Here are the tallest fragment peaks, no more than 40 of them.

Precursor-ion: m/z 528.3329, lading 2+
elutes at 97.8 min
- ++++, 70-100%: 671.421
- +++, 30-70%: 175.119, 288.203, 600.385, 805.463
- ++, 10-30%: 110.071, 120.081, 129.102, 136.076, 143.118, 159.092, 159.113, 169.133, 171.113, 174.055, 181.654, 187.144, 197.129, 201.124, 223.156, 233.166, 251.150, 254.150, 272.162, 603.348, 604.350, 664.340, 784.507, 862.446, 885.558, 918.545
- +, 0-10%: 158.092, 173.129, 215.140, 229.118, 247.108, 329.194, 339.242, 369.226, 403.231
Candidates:
- GLTIAALQLR (0.99)
Mods: none
Formula: C47H86N14O13
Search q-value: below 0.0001
Protein match: Nucleoside diphosphate kinase (ndkA, P9WJH7)
Location: 30-39
Taxon: Mycobacterium tuberculosis
Order taken from the database: G1-L2, A6-Q8
Peak annotations:
y6 671.421
y2 288.203
y1 175.119
y5 600.385
int(LT-CO) 187.144
a2 143.118
b3-H2O 254.150
y7 784.507
b3 272.162
y8 885.558
b2 171.113
int(LT-H2O) 197.129
y1-NH3 158.092
int(LT) 215.140

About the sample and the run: Taxonomy: Mycobacterium tuberculosis H37Rv. Digestion was done with trypsin. Recorded on Orbitrap Eclipse.